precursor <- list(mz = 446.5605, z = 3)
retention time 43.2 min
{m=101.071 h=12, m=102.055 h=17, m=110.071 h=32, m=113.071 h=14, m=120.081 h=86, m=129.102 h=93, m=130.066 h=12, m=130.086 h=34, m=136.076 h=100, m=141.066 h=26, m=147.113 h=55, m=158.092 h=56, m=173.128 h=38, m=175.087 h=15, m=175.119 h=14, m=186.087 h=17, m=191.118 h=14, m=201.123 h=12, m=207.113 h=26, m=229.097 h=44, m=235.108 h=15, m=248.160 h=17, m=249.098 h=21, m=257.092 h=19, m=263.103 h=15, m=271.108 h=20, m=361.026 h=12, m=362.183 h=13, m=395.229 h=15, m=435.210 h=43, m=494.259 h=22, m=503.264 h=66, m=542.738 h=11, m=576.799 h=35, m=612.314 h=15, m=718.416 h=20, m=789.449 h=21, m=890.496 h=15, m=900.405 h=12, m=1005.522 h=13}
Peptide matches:
  NAFDTADKNLTK (confident, 99%)
Calculated mass: 1336.6623 Da; Share of listed intensity explained: 54%; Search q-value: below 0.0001; Neutral mass: 1336.660 Da; Residues whose order the peaks leave open: D7-L10
Ion assignments: Imm-F = 120.081, y1-H2O = 129.102, y1-NH3 = 130.086, y1 = 147.113, a2 = 158.092, b2 = 186.087, int(FD-CO) = 235.108, y2 = 248.160, int(FD) = 263.103, y7^2+ = 395.229, y9-H2O^2+ = 494.259, y9^2+ = 503.264, y10^2+ = 576.799, y11^2+ = 612.314, y6 = 718.416, y7 = 789.449, y8 = 890.496, y9 = 1005.522

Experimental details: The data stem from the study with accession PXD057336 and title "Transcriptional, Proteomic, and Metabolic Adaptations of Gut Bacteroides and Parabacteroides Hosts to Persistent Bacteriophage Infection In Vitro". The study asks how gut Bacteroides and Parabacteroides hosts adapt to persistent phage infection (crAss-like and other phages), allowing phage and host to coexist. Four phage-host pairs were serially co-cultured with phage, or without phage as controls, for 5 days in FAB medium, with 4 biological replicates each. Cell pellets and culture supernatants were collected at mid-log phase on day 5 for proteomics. Cleaved with trypsin. Instrument: Orbitrap Exploris 480; fragmentation: HCD.